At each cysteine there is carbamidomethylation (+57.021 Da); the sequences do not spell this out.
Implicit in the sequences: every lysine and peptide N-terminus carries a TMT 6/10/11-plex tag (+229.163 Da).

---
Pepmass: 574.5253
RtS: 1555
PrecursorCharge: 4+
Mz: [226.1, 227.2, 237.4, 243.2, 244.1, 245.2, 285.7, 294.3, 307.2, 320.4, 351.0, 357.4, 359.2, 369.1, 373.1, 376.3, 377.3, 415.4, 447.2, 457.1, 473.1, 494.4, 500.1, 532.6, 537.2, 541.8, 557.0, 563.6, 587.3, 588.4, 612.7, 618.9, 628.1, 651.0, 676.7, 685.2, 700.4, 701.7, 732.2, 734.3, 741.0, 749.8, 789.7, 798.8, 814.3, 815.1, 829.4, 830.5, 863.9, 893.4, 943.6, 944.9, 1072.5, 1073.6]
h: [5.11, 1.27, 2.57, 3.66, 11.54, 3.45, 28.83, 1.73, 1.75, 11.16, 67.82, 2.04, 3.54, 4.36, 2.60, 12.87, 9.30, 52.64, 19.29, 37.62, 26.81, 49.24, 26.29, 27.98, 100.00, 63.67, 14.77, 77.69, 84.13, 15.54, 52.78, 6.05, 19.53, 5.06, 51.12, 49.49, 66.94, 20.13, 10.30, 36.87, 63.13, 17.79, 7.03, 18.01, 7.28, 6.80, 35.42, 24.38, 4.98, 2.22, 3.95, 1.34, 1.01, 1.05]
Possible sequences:
- EDILENEDEQNS(+79.97)PPK	0.99
PTMs: phosphorylation on S12; Formula: C88[13C]8H154N21[15N]2O39P; Calculated mass: 2294.0721 Da; Precursor error: -0.0 ppm; Intensity explained: 57%; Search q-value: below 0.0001
Peak annotations:
y1 376.3
y2 473.1
y3++ 285.7
y4++ 369.1
y8++ 612.7
y9++ 676.7
y10++ 734.3
b1 359.2
b3 587.3
b4 700.4
b5 829.4
b6 943.6
b7 1072.5
b7++ 537.2
y4-H3PO4++ 320.4
y8-H3PO4++ 563.6
y9-H3PO4++ 628.1
y10-H3PO4++ 685.2
y11-H3PO4++ 749.8
b12-H3PO4++ 814.3
b3 isotope 588.4
b5 isotope 830.5

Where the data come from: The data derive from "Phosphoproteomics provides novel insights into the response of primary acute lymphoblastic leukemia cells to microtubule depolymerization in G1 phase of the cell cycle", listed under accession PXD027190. Sample organism: Homo sapiens. The sample: strain: ALL-5 primary acute lymphoblastic leukemia cells; material: cells (G1 phase, elutriated); health: acute lymphoblastic leukemia; medium: Iscove's Modified Dulbecco's Medium with supplements; extract: phosphopeptide enriched (TiO2 and Fe-NTA). Digestion protease: trypsin. MS/MS acquired on Orbitrap Fusion Lumos. Fragment m/z values are accurate only to about 0.5.